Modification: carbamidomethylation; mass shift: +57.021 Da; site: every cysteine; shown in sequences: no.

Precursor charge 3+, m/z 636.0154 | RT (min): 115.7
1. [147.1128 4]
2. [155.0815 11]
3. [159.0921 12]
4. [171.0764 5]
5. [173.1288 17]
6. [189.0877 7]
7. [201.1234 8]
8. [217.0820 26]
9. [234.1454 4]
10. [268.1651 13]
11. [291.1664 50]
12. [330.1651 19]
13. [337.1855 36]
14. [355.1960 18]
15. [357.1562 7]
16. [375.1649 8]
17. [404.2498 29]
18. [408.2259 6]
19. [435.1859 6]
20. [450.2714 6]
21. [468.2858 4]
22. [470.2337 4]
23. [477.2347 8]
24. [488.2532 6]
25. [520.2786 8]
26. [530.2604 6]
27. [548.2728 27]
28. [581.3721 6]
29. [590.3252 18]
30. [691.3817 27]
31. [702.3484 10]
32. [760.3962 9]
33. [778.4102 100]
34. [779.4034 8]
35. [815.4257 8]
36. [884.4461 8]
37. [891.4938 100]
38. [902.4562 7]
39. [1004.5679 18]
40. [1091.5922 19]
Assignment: TDIFAPGLSILSTWIGSK (99%)
Modifications: none | Molecular formula: C89H140N20O26 | Error: -0.2 ppm | Cleavages seen: 15 of 17 | Species: Sordaria macrospora | Measured neutral mass: 1905.024 Da | Specificity: one end was not made by the enzyme | Residues whose order the peaks leave open: T1-D2, P6-G7
Annotation: y8 at 891.49 | y7 at 778.41 | y3 at 291.17 | y6-H2O++ at 337.19 | y4 at 404.25 | y6 at 691.38 | b5 at 548.27 | b2 at 217.08 | b3 at 330.17 | y5 at 590.33 | internal PGLS at 355.20 | y9 at 1004.57 | internal LS-CO at 173.13 | internal PGL at 268.17 | immonium W at 159.09 | internal PG at 155.08 | b7 at 702.35 | y7-H2O at 760.40 | a5 at 520.28 | b8 at 815.43 | b9-H2O at 884.45 | internal STW at 375.16 | b4 at 477.23 | internal LS at 201.12 | a2 at 189.09 | b9 at 902.46 | internal STW-H2O at 357.16 | internal LSTW at 488.25 | b5-H2O at 530.26 | y1 at 147.11 | y2 at 234.15

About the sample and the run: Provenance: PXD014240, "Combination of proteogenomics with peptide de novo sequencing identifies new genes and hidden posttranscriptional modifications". The origin of the sample is Sordaria macrospora. The sample: strain: R19027 (wild type); genotype: wild type; genome: PRJNA391581; material: mycelium; time: 7 days; medium: BMM liquid medium; method: trypsin digestion, pH 8. Cleaved with trypsin.